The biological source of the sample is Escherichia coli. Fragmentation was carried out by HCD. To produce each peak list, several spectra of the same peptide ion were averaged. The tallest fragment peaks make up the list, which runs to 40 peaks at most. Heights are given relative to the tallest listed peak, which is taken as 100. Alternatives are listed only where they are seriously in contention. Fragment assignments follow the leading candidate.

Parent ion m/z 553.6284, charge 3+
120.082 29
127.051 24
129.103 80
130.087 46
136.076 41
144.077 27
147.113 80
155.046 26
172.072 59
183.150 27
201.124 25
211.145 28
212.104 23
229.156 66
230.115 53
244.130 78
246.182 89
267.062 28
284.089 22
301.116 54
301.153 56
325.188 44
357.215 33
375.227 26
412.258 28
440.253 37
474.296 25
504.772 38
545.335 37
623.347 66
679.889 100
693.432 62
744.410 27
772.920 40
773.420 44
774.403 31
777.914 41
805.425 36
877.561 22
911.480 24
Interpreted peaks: 147.113 (y1), 246.182 (y2), 375.227 (y3), 474.296 (y4), 545.335 (y5), 774.403 (y7), 623.347 (y11^2), 679.889 (y12^2), 744.410 (y13^2), 772.920 (y14^2), 172.072 (b2), 301.116 (b3), 129.103 (y1-H2O), 130.087 (y1-NH3), 229.156 (y2-NH3), 357.215 (y3-H2O), 155.046 (b2-NH3), 284.089 (b3-NH3), 144.077 (a2), 773.420 (y14^2+i)
Possible peptides: {"NGELTRTLNDAVEVK": "high"}
Elemental formula: C69H119N21O26; Theoretical neutral mass: 1657.8635 Da; Backbone bonds with an ion: 10 of 14; Protein match: Large ribosomal subunit protein uL6 (rplF, P0AG55); Order not shown by the fragments: T5-L8, N9-D10